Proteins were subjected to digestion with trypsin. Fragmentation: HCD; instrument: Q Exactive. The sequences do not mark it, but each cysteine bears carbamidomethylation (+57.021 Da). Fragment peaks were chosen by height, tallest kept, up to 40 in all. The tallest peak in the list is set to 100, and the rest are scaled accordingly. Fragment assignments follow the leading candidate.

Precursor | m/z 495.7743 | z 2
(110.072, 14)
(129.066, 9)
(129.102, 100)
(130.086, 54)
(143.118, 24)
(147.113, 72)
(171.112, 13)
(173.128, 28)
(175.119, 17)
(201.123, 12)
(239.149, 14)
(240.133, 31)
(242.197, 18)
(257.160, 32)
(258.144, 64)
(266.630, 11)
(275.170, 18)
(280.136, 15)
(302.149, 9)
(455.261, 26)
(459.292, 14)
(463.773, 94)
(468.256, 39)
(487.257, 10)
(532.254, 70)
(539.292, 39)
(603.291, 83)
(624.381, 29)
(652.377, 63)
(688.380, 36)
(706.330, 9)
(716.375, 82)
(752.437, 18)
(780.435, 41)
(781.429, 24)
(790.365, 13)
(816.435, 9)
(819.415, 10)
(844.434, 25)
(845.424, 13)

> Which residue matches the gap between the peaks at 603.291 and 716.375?
The match is leucine or isoleucine (L/I): gap 113.084, residue mass 113.084.

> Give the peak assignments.
y1 +K at 147.113, y2 +Q at 275.170, y4 +AL at 459.292, b4 at 532.254, b4 2+ at 266.630, b5 +A at 603.291, b5 2+ at 302.149, b6 +L at 716.375, b7 +Q at 844.434, y1-H2O at 129.102, y1-NH3 at 130.086, y2-H2O at 257.160, y2-NH3 at 258.144, y7-H2O at 816.435, b4-CH4SO at 468.256, b5-CH4SO at 539.292, b6-CH4SO at 652.377, b7-CH4SO at 780.435, a2 at 242.197, a6 at 688.380, parent-CH4SO 2+ at 463.773, parent-NH3 2+ at 487.257

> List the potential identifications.
RIM[Oxidation]DALQK, probability 99%

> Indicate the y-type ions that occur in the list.
y1, y2 and y4.

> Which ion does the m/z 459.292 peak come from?
The peak at m/z 459.292 is assigned to y4, which represents the last 4 residues (ALQK), charge 1+.